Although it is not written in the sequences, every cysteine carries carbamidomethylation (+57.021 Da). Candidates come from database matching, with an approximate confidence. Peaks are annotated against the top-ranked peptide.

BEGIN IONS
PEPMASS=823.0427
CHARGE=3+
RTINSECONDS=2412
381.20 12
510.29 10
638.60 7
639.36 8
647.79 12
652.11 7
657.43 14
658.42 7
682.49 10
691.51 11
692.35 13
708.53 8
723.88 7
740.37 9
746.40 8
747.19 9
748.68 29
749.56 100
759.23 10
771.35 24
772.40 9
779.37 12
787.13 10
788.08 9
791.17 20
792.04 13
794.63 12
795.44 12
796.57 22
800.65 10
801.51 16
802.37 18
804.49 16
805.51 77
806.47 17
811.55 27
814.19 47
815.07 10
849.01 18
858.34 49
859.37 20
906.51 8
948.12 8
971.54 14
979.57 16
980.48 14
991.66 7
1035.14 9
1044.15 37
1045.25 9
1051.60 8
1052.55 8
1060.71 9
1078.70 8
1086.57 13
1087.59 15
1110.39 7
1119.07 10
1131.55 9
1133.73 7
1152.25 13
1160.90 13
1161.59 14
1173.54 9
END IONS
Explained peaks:
b14++	805.51
y7	858.34
b18++	1044.15
y6	771.35
b14-H2O++	796.57
y7 isotope	859.37
b17++	979.57
b19++	1087.59
y5	657.43
y8	971.54
y3	381.20
y4	510.29
b18-H2O++	1035.14
y5-H2O	639.36
y5 isotope	658.42
Call: ENTGKEIEEYSDTLSNFESFK (confidence 90%)
Modified residues: none; Elemental formula: C107H159N25O42; Calculated mass: 2466.1074 Da; Precursor mass error: -0.5 ppm; Specificity: one end was not made by the enzyme

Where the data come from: Sample conditions: run type: standard; material: synthetic tryptic peptide pool. Spectra were acquired by CID fragmentation; the instrument was Orbitrap Fusion ETD. The fragment scans are low resolution (about ±0.5 m/z). Source: synthetic peptides.